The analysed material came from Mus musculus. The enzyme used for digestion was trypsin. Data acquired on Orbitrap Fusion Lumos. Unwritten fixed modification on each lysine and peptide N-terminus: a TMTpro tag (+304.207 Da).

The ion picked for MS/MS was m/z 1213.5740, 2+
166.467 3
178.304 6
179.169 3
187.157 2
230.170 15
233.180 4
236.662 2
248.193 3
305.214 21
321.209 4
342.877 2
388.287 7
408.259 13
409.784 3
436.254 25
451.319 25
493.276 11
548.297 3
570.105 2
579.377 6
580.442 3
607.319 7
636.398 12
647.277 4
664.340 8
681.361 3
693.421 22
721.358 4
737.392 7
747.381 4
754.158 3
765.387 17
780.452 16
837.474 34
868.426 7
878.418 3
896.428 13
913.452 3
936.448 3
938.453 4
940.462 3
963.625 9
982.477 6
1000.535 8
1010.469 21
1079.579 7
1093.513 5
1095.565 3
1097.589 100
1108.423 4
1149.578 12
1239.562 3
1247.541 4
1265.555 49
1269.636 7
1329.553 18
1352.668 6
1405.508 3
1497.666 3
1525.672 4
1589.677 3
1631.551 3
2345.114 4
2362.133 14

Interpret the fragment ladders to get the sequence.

Converting the precursor at m/z 1213.5740 (2+) to neutral mass gives 2425.133 Da.

Starting from water plus a proton (19.018), the y series reads from the C-terminus:
y1 451.319: +432.301 = K(+304.21)
y2 579.377: +128.058 = Q
y3 636.398: +57.021 = G
y4 693.421: +57.023 = G
y5 780.452: +87.031 = S
y6 837.474: +57.022 = G
y7 1000.535: +163.061 = Y
y8 1097.589: +97.054 = P
y10 1269.636: +172.047 = a gap that fits D + G (order open)
Last y -> MH+ (whole peptide): 1156.50 = a gap of unknown composition

b ladder as read from the N-terminus, with a proton (1.007) as the base:
b1 436.254: +435.247 = M with the terminal +304.21
b2 493.276: +57.022 = G
b? 607.319: +114.043 = a mass that would fit N, or G + G
b? 664.340: +57.021 = G
b? 765.387: +101.047 = T
b? 896.428: +131.041 = M
b? 1010.469: +114.041 = N
b? 1329.553: +319.084 = a gap of unknown composition
b? 1589.677: +260.124 = a gap that fits L/I + M(+15.99), or P + Y (order open)

Joining the ladders at b 1010.469 and y 1269.636: 147.04 = M(+15.99)

Putting the steps together: MG[114.043 Da]GTMNM(ox)[172.047 Da]PYGSGGQK. This is not a full sequence.

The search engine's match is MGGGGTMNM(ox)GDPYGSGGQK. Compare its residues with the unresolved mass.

114.043 Da is GG, whose residues add up to 114.043.
172.047 Da is GD, whose residues add up to 172.048.
Whole peptide: calculated 2425.132 Da, measured 2425.133.

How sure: high
Labelled peaks: 451.319 -> y1; 579.377 -> y2; 636.398 -> y3; 693.421 -> y4; 780.452 -> y5; 837.474 -> y6; 1000.535 -> y7; 1097.589 -> y8; 1269.636 -> y10; 436.254 -> b1; 493.276 -> b2; 607.319 -> b4; 664.340 -> b5; 765.387 -> b6; 896.428 -> b7; 1010.469 -> b8; 1329.553 -> b11; 1589.677 -> b13; 1079.579 -> y8-H2O; 1352.668 -> y11-CH4SO; 747.381 -> b6-H2O; 878.418 -> b7-H2O; 1093.513 -> b9-CH4SO; 1265.555 -> b11-CH4SO; 1525.672 -> b13-CH4SO; 408.259 -> a1; 737.392 -> a6; 868.426 -> a7; 982.477 -> a8; 305.214 -> intact tag